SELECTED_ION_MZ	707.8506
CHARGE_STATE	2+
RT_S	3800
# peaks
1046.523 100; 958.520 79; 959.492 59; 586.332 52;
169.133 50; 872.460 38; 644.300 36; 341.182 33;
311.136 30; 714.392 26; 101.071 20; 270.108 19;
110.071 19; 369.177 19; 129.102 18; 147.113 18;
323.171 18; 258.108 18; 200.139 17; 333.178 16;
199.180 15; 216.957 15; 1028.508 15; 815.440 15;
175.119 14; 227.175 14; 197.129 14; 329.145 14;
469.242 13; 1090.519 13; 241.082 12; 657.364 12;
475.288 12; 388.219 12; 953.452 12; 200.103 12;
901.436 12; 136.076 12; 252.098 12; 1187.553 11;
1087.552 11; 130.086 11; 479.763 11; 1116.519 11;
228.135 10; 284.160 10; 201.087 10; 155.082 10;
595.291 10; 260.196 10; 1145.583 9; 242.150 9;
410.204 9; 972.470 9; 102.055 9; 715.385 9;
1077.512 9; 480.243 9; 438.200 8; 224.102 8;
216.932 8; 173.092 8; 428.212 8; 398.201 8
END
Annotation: 175.119 (y(1)) | 252.098 (b(3)-H2O) | 270.108 (b(3)) | 284.160 (internal-PVS) | 341.182 (a(4)) | 369.177 (b(4)) | 428.212 (internal-PVSSG) | 438.200 (b(5)-H2O) | 480.243 (y(11)²⁺) | 586.332 (y(6)) | 657.364 (y(7)) | 714.392 (y(8)) | 815.440 (y(9)) | 872.460 (y(10)) | 959.492 (y(11)) | 1028.508 (y(12)-H2O) | 1046.523 (y(12)) | 1145.583 (y(13))
Plausible peptides:
1) N(+0.98)GPVSSGTGAPGSLGR: very high, 98%
Modified residues: deamidation on N1 | Elemental formula: C57H95N19O23 | Calculated monoisotopic mass: 1413.6848 Da | Precursor error: +1.3 ppm | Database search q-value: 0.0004 | Residues whose order the peaks leave open: N1-P3, P11-G15

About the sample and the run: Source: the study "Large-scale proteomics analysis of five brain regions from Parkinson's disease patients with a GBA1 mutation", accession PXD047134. organism=Homo sapiens. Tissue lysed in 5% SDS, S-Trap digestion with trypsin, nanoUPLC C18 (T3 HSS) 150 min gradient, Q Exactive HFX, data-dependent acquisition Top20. Recorded for this sample: material: brain tissue; clinical group: idiopathic Parkinson's disease. Digested with trypsin. Fragmentation by HCD.